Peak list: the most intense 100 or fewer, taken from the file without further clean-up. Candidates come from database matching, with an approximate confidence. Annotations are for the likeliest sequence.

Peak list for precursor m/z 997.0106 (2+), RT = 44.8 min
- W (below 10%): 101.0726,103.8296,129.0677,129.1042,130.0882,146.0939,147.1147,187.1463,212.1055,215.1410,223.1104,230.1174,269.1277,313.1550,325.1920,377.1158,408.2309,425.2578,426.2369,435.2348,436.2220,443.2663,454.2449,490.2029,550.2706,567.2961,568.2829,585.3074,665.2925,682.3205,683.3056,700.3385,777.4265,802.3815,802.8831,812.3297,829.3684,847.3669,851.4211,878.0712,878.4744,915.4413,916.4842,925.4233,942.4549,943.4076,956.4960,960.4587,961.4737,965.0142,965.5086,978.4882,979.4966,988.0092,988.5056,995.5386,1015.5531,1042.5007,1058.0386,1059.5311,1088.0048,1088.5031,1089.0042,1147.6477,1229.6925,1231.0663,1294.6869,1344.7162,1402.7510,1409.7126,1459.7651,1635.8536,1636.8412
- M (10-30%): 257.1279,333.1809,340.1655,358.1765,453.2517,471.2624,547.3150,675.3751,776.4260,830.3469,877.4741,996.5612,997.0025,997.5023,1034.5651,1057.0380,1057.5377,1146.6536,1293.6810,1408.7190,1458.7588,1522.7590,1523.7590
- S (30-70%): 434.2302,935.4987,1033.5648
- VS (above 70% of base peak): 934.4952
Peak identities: 147.1147 y1, 333.1809 y3, 434.2302 y4, 547.3150 y5, 675.3751 y6, 776.4260 y7, 877.4741 y8, 934.4952 y9, 1033.5648 y10, 1146.6536 y11, 1293.6810 y12, 1408.7190 y13, 1522.7590 y14, 1635.8536 y15, 129.0677 b2, 257.1279 b3, 358.1765 b4, 471.2624 b5, 585.3074 b6, 700.3385 b7, 847.3669 b8, 960.4587 b9, 1059.5311 b10, 129.1042 y1-H2O, 130.0882 y1-NH3, 916.4842 y9-H2O, 1015.5531 y10-H2O, 1229.6925 y12-CH4SO, 1344.7162 y13-CH4SO, 1458.7588 y14-CH4SO, 340.1655 b4-H2O, 453.2517 b5-H2O, 567.2961 b6-H2O, 568.2829 b6-NH3, 682.3205 b7-H2O, 683.3056 b7-NH3, 829.3684 b8-H2O, 830.3469 b8-NH3, 942.4549 b9-H2O, 1042.5007 b10-NH3, 101.0726 a2, 443.2663 a5, 965.0142 p-CH4SO^2+, 988.0092 p-H2O^2+, 988.5056 p-NH3^2+, 187.1463 internal-TL-CO, 212.1055 internal-QT-H2O, 215.1410 internal-TL, 230.1174 internal-QT, 377.1158 internal-NDM(+15.99), 490.2029 internal-LNDM(+15.99), 435.2348 y4 isotope, 777.4265 y7 isotope, 878.4744 y8 isotope, 935.4987 y9 isotope, 965.5086 p-CH4SO^2+ isotope, 1034.5651 y10 isotope, 1147.6477 y11 isotope, 1294.6869 y12 isotope, 1409.7126 y13 isotope, 1459.7651 y14-CH4SO isotope, 1523.7590 y14 isotope
Possible sequences:
1. AGQTLNDM(+15.99)IVGTTQITGEK (99%)
Molecular formula: C82H141N23O32S
Monoisotopic mass: 1991.9834 Da
Precursor error: +11.7 ppm
Matched intensity: 78%
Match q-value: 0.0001
Precursor neutral mass: 1992.007 Da
Order taken from the database: A1-G2, G17-E18

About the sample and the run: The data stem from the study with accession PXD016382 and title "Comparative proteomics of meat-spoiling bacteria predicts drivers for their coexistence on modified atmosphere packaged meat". Sample details: material: bacterial cells; medium: meat simulation medium; time: exponential growth phase. The proteins underwent trypsin digestion. Acquisition details: instrument Q Exactive HF-X, fragmentation HCD.